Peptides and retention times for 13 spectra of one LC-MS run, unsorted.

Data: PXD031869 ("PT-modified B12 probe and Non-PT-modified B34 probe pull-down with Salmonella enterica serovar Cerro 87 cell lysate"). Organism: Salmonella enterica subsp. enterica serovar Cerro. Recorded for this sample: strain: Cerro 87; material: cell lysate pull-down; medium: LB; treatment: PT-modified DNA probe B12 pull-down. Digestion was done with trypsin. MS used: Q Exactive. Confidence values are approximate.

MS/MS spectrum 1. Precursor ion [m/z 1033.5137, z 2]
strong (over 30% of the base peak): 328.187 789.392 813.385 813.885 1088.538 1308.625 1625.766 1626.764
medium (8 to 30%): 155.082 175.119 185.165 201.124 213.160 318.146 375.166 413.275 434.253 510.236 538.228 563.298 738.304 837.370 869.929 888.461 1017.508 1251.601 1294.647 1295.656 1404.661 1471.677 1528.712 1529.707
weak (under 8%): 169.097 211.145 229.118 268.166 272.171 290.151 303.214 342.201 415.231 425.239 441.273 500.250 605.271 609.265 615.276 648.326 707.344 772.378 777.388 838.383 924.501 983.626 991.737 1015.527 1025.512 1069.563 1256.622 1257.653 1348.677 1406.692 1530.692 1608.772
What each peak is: 155.08 int PG, 175.12 y1, 185.17 a2, 201.12 int DL-28, 211.15 int LP, 213.16 b2, 229.12 int DL, 268.17 int LPG, 303.21 y2, 318.15 int PGY, 328.19 b3, 375.17 int PGYG, 413.28 a4, 425.24 int VDLP, 434.25 y3, 441.27 b4, 538.23 int PGYGY, 563.30 y4, 609.27 int PGYGYA, 789.39 y6, 813.39 y14^2, 813.89 y14^2 M+1, 869.93 y15^2, 888.46 y7, 1017.51 y8, 1088.54 y9, 1251.60 y10, 1308.63 y11, 1471.68 y12, 1528.71 y13, 1529.71 y13 M+1, 1625.77 y14, 1626.76 y14 M+1
Peptide: LVDLPGYGYAEVPEEMKR - 0.99
Elution time: 37.9 minutes

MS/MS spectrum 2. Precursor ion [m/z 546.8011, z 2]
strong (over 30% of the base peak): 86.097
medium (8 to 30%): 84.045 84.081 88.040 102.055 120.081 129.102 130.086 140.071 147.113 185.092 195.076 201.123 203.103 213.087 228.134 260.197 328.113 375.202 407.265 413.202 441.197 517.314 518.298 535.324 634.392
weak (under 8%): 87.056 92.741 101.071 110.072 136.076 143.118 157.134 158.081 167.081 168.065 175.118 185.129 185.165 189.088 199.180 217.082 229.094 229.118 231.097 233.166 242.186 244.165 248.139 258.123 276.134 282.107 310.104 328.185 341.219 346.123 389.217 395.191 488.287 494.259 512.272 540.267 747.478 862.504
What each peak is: 84.05 imm. E-18, 84.08 imm. K-17, 86.10 imm. L/I, 88.04 imm. D, 101.07 imm. Q, 102.06 a1, 120.08 imm. F, 129.10 y1-18, 130.09 y1-17, 147.11 y1, 189.09 int TD-28, 201.12 int DL-28, 203.10 a2, 213.09 b2-18, 217.08 int TD, 228.13 int VQ, 229.12 int DL, 231.10 b2, 242.19 y2-18, 248.14 int QF-28, 260.20 y2, 276.13 int QF, 328.11 b3-18, 328.19 int DLV, 341.22 int LVQ, 346.12 b3, 375.20 int VQF, 389.22 int QFL, 407.27 y3, 441.20 b4-18, 488.29 int LVQF, 517.31 y4-18, 518.30 y4-17, 535.32 y4, 540.27 b5-18, 634.39 y5, 747.48 y6, 862.50 y7
Peptide: ETDLVQFLK - 0.99
Elution time: 40.6 minutes

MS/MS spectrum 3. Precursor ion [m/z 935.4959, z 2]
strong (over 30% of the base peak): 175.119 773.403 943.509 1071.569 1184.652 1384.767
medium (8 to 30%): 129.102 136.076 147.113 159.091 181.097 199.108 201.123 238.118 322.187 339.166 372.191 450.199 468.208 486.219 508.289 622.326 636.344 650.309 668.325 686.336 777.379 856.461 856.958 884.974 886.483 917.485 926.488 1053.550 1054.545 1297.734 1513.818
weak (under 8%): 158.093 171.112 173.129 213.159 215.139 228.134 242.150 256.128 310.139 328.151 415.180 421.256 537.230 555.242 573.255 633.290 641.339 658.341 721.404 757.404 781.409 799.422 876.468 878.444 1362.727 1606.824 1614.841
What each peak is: 158.09 y1-17, 171.11 int GL, 173.13 int SL-28, 175.12 y1, 181.10 int PT-18, 199.11 int PT, 201.12 int SL, 228.13 a3, 238.12 b3-18, 242.15 int IQ, 256.13 b3, 310.14 int PTE-18, 322.19 y2, 328.15 int PTE, 339.17 b4-18, 415.18 int PTES, 421.26 y3, 468.21 b5-18, 486.22 b5, 508.29 y4, 555.24 b6-18, 573.26 b6, 636.34 y5, 658.34 a7, 668.33 b7-18, 686.34 b7, 757.40 y13^2, 773.40 y6, 781.41 b8-18, 799.42 b8, 856.46 y15^2, 856.96 y15^2 M+1, 876.47 y16-17^2, 884.97 y16^2, 886.48 y7, 926.49 parent-18^2, 943.51 y8, 1053.55 y9-18, 1054.55 y9-17, 1071.57 y9, 1184.65 y10, 1297.73 y11, 1384.77 y12, 1513.82 y13, 1614.84 y14
Peptide: TGPTESLIQGLHQSVFR - 0.99
Elution time: 41.8 minutes

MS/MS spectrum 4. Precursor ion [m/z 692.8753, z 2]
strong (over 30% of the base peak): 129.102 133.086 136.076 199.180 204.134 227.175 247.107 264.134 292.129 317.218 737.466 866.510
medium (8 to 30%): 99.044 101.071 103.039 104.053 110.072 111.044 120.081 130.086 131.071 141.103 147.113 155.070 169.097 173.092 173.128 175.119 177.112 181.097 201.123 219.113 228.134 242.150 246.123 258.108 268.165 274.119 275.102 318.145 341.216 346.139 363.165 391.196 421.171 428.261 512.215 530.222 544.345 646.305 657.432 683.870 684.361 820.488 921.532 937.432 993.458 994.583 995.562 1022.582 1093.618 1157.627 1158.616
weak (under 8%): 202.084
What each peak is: 101.07 a1, 129.10 y1-18, 130.09 y1-17, 136.08 imm. Y, 147.11 y1, 204.13 y2, 264.13 a2, 274.12 b2-18, 275.10 b2-17, 292.13 b2, 317.22 y3, 341.22 int INI, 346.14 b3-17, 363.17 b3, 391.20 int YIN, 544.35 y5, 657.43 y6, 683.87 parent-18^2, 684.36 parent-17^2, 820.49 y7, 921.53 y8, 937.43 b8-18, 1022.58 y9, 1093.62 y10
Peptide: QYATTYINIIGK - 0.99
Elution time: 35.6 minutes

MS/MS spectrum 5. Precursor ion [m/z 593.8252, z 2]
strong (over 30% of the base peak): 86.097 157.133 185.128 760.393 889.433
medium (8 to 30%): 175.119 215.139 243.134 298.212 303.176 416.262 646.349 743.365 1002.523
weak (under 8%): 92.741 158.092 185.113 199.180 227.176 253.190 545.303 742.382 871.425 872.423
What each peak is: 86.10 imm. L/I, 157.13 a2, 158.09 y1-17, 175.12 y1, 185.13 b2, 199.18 int LL-28, 215.14 int LE-28, 227.18 int LL, 243.13 int LE, 298.21 b3, 303.18 y3, 416.26 y4, 545.30 y5, 646.35 y6, 742.38 y7-18, 743.37 y7-17, 760.39 y7, 871.43 y8-18, 889.43 y8, 1002.52 y9
Peptide: ALLENTELGAR - 0.99
Elution time: 25.9 minutes

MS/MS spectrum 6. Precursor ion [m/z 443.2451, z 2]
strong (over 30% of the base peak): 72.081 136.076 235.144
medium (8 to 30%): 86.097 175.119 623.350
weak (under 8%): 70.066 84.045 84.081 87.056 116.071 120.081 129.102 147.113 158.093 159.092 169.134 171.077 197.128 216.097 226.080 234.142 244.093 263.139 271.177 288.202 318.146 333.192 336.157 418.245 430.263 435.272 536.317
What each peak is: 72.08 imm. V, 86.10 imm. L/I, 120.08 imm. F, 136.08 imm. Y, 158.09 y1-17, 175.12 y1, 235.14 a2, 263.14 b2, 271.18 y2-17, 288.20 y2, 318.15 int STF-18, 336.16 int STF, 418.25 y3-17, 435.27 y3, 536.32 y4, 623.35 y5
Peptide: VYSTFIR - 0.99
Elution time: 23.9 minutes

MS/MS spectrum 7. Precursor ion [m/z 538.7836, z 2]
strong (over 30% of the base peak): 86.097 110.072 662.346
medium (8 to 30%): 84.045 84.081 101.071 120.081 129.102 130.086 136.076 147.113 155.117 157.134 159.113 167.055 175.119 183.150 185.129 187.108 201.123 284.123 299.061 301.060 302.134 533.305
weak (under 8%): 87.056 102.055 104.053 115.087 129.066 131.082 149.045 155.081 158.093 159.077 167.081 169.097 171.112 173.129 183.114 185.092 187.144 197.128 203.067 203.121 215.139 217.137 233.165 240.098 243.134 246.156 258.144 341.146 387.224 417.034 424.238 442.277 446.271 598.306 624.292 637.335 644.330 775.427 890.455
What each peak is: 84.05 imm. E-18, 86.10 imm. L/I, 102.06 imm. E, 157.13 int LA-28, 158.09 y1-17, 159.11 a2, 169.10 b2-18, 173.13 int SL-28, 175.12 y1, 183.11 int SL-18, 185.13 int LA, 187.11 b2, 201.12 int SL, 203.07 int SD, 215.14 int IE-28, 243.13 int IE, 246.16 y2, 284.12 b3-18, 302.13 b3, 446.27 y4, 533.31 y5, 644.33 y6-18, 662.35 y6, 775.43 y7, 890.46 y8
Peptide: VSDIESSLAR - 0.99
Elution time: 22.2 minutes

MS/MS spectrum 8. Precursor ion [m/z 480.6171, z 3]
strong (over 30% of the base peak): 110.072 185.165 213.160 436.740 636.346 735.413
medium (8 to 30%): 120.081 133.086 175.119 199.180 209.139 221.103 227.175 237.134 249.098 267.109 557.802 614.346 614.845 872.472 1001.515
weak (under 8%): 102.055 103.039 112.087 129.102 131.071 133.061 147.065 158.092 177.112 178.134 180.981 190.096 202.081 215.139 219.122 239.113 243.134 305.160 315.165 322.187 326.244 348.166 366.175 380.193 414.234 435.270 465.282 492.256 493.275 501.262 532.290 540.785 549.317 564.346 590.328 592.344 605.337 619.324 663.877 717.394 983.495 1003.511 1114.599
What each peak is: 102.06 imm. E, 110.07 imm. H, 112.09 imm. R-17, 120.08 imm. F, 158.09 y1-17, 175.12 y1, 185.17 a2, 199.18 int LL-28, 202.08 int SN, 209.14 int HV-28, 213.16 b2, 215.14 int LE-28, 227.18 int LL, 237.13 int HV, 239.11 int EH-28, 243.13 int LE, 249.10 int EH-18, 267.11 int EH, 305.16 y2-17, 315.17 int SNL, 322.19 y2, 326.24 b3, 348.17 int EHV-18, 366.18 int EHV, 380.19 int LEH, 414.23 int VSNL, 435.27 y3, 436.74 y7^2, 492.26 y8-18^2, 493.28 int LLEH, 501.26 y8^2, 532.29 y4-17, 549.32 y4, 557.80 y9^2, 605.34 y10-18^2, 614.35 y10^2, 614.85 y10^2 M+1, 619.32 y5-17, 636.35 y5, 663.88 y11^2, 735.41 y6, 872.47 y7, 983.50 y8-18, 1001.52 y8, 1114.60 y9
Peptide: LVLLEHVSNLFR - 0.99
Elution time: 47.0 minutes

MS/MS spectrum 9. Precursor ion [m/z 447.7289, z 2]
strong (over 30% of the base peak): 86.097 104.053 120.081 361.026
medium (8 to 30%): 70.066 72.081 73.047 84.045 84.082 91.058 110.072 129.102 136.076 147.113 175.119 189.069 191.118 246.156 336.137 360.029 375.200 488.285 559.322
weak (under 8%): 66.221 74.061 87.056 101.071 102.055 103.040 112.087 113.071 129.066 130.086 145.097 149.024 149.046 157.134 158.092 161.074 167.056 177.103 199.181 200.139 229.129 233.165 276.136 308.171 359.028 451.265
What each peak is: 84.05 imm. E-18, 86.10 imm. L/I, 102.06 imm. E, 104.05 imm. M, 112.09 imm. R-17, 120.08 imm. F, 158.09 y1-17, 161.07 a2, 175.12 y1, 189.07 b2, 229.13 y2-17, 246.16 y2, 276.14 int GFA, 336.14 b3, 375.20 y3, 488.29 y4, 559.32 y5
Peptide: MGFALEAR - 0.99
Elution time: 27.8 minutes

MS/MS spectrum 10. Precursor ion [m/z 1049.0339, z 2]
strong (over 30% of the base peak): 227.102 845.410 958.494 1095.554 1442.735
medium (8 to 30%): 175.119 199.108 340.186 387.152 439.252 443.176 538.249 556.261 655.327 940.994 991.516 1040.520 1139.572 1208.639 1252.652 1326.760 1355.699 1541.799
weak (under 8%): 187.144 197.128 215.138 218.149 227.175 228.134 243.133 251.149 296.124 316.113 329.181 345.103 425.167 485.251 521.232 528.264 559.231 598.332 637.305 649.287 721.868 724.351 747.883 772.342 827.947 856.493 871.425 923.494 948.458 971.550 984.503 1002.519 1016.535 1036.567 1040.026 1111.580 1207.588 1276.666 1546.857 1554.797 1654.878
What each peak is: 175.12 y1, 197.13 int PV, 199.11 int TP, 215.14 int EL-28, 227.10 int PE, 228.13 int VQ, 243.13 int EL, 251.15 int LH, 296.12 b3-18, 340.19 int PEL, 425.17 b4-18, 439.25 int PELV, 443.18 b4, 485.25 int SFLH, 521.23 y5, 528.26 a5, 538.25 b5-18, 556.26 b5, 649.29 y6, 655.33 b6, 721.87 y13^2, 724.35 b7-18, 827.95 y15^2, 845.41 y8, 871.43 b8-18, 940.99 y17^2, 958.49 y9, 984.50 b9-18, 991.52 y18^2, 1002.52 b9, 1040.03 parent-18^2, 1040.52 parent-17^2, 1095.55 y10, 1111.58 a10, 1139.57 b10, 1208.64 y11, 1252.65 b11, 1355.70 y12, 1442.74 y13, 1541.80 y14, 1654.88 y15
Peptide: DTPELVSFLHLPVQSGSDR - 0.99
Elution time: 52.1 minutes

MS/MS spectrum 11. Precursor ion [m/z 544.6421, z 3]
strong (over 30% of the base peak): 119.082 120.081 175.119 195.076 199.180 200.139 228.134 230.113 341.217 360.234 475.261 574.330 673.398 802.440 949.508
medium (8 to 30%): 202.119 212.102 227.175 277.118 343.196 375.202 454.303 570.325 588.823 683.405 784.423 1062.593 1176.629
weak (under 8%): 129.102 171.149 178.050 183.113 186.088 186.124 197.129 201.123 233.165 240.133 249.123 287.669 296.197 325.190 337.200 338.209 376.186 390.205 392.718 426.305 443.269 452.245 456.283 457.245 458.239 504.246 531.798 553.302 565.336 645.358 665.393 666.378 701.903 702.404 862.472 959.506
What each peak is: 120.08 imm. F, 175.12 y1, 186.12 int GK, 199.18 int LI-28, 200.14 int IN-28, 202.12 a2, 212.10 b2-18, 227.18 int LI, 228.13 int IN, 230.11 b2, 249.12 int FE-28, 277.12 int FE, 287.67 y5^2, 325.19 b3-18, 337.20 y6^2, 341.22 int LIN, 343.20 b3, 360.23 y3, 375.20 int NLF, 376.19 int FEV, 392.72 y7-18^2, 454.30 int LINL, 456.28 b4, 457.25 y4-18, 458.24 y4-17, 475.26 y4, 504.25 int NLFE, 531.80 y9^2, 553.30 b5-17, 570.33 b5, 574.33 y5, 588.82 y10^2, 645.36 y11^2, 665.39 b6-18, 666.38 b6-17, 673.40 y6, 683.41 b6, 701.90 y12^2, 784.42 y7-18, 802.44 y7, 949.51 y8, 959.51 b8, 1062.59 y9, 1176.63 y10
Peptide: TQLINLFEVVDGKR - 0.99
Elution time: 49.5 minutes

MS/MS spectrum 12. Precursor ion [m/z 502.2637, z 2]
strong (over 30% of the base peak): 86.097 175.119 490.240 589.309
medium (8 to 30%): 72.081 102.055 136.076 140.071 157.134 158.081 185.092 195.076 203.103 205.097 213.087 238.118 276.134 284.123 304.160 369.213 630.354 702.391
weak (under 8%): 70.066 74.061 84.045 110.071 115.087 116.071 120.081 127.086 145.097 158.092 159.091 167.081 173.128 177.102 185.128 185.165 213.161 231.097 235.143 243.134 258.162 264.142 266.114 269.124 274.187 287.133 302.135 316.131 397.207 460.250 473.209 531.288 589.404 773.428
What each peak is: 72.08 imm. V, 74.06 imm. T, 84.05 imm. E-18, 86.10 imm. L/I, 102.06 a1, 157.13 int AI-28, 158.09 y1-17, 159.09 imm. W, 175.12 y1, 185.13 int AI, 185.17 int IV-28, 203.10 a2, 213.09 b2-18, 213.16 int IV, 231.10 b2, 284.12 b3-18, 287.13 y2-17, 302.14 b3, 304.16 y2, 316.13 int WE, 397.21 b4-18, 473.21 y3-17, 490.24 y3, 589.31 y4, 702.39 y5, 773.43 y6
Peptide: ETAIVWER - 0.99
Elution time: 25.4 minutes

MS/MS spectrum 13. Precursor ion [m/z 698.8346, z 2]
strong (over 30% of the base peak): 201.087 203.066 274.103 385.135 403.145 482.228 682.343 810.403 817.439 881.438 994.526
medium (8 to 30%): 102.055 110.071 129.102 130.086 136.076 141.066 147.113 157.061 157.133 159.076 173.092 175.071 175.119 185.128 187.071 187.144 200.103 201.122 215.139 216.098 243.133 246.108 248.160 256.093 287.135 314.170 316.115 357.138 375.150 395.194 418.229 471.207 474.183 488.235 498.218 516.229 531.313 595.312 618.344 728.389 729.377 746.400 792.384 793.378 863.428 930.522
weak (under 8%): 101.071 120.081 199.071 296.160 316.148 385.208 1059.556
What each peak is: 101.07 imm. Q, 102.06 imm. E, 129.10 y1-18, 130.09 y1-17, 147.11 y1, 157.13 int LA-28, 159.08 int DA-28, 173.09 int AE-28, 175.07 a2, 185.13 int LA, 187.07 int DA, 200.10 int AQ, 201.09 int AE, 201.12 int SI, 203.07 b2, 215.14 int EL-28, 216.10 int QS, 243.13 int EL, 246.11 a3, 248.16 y2, 256.09 b3-18, 274.10 b3, 287.14 int AQS, 296.16 int AEL-18, 314.17 int AEL, 316.12 int DAE, 375.15 a4, 385.14 b4-18, 385.21 int AELA, 395.19 y3, 403.15 b4, 418.23 y4-64, 482.23 y4, 488.24 a5, 498.22 b5-18, 516.23 b5, 531.31 y5-64, 595.31 y5, 618.34 y6-64, 682.34 y6, 746.40 y7-64, 792.38 y7-18, 793.38 y7-17, 810.40 y7, 817.44 y8-64, 863.43 y8-18, 881.44 y8, 930.52 y9-64, 994.53 y9
Peptide: SDAELAQSISM(ox)TK - 0.99
Elution time: 22.4 minutes